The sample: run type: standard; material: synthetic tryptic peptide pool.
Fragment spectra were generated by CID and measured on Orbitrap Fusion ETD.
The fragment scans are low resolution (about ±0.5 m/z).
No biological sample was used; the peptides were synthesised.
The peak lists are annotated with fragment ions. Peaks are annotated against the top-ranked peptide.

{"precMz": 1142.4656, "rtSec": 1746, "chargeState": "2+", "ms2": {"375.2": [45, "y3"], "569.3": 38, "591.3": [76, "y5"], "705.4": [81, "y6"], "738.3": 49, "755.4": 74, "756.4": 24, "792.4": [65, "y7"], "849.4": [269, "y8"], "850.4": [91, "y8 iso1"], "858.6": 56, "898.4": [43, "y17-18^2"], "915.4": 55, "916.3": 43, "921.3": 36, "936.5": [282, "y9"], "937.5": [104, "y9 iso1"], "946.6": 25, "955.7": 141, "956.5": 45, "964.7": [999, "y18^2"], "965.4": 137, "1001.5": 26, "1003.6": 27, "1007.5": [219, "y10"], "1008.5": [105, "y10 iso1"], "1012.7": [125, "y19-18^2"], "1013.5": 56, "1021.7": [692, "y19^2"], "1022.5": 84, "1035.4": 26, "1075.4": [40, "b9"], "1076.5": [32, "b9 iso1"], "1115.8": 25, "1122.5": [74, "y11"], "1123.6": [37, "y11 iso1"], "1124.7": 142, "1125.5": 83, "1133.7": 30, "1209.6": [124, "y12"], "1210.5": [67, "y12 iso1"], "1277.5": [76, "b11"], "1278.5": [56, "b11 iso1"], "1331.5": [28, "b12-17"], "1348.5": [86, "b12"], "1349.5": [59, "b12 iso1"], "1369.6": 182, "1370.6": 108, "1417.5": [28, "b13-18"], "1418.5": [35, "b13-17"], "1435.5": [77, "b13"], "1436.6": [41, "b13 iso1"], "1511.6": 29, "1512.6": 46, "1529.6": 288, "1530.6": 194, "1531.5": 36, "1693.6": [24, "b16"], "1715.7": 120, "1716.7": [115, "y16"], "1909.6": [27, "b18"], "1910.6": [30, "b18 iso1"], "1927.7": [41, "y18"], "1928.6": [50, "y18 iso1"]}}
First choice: LENNPDWCCSDASGSNSESLR (confidence 95%)
Modifications: none
Formula: C90H138N28O38S2
Precursor error: -0.1 ppm
Explained intensity: 66%
Measured neutral mass: 2282.917 Da